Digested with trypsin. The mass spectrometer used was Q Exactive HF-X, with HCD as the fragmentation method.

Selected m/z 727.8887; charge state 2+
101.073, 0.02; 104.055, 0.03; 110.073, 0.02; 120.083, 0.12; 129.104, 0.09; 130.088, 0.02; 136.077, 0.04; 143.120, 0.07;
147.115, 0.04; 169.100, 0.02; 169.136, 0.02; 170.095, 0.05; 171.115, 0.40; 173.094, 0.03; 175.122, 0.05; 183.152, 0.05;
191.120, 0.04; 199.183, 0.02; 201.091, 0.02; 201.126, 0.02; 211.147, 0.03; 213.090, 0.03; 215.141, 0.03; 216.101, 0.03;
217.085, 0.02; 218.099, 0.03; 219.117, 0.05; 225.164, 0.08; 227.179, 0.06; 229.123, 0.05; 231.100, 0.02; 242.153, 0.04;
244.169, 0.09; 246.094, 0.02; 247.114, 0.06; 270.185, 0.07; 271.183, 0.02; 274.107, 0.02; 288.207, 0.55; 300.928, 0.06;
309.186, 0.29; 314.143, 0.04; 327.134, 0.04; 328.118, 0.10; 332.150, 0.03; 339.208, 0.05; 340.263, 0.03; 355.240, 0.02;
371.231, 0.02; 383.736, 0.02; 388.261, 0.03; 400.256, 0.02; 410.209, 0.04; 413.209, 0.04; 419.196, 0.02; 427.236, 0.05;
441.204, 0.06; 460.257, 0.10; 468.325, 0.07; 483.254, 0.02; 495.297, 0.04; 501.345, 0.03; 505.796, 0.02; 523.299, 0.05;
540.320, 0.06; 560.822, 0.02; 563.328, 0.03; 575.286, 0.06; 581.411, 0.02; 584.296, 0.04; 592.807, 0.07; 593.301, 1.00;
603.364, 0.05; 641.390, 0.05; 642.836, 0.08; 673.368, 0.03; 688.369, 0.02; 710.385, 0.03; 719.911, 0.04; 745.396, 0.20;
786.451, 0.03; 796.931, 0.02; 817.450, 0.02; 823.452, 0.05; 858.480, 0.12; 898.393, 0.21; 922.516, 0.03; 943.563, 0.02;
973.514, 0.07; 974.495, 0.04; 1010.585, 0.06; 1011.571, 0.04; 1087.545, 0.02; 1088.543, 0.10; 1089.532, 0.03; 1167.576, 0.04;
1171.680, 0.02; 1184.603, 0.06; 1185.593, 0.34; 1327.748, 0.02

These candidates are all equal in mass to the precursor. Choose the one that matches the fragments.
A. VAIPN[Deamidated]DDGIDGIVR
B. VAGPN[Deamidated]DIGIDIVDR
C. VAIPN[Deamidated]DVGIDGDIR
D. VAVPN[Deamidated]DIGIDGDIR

D: VAVPN[Deamidated]DIGIDGDIR.

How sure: very strong
Assigned peaks: 593.301 y(11)^2, 288.207 y(2), 171.115 b(2), 1185.593 y(11), 745.396 y(7), 858.480 y(8), 328.118 int PN[Deamidated]D, 1088.543 y(10), 460.257 y(4), 642.836 y(12)^2, 143.120 a(2), 270.185 b(3), 973.514 y(9), 441.204 int PN[Deamidated]DI, 575.286 y(5), 229.123 int DI, 175.122 y(1), 584.296 y(11)-H2O^2, 1167.576 b(12), 213.090 int PN[Deamidated], 710.385 b(7), 201.126 int DI-CO, 688.369 y(6), 271.183 y(2)-NH3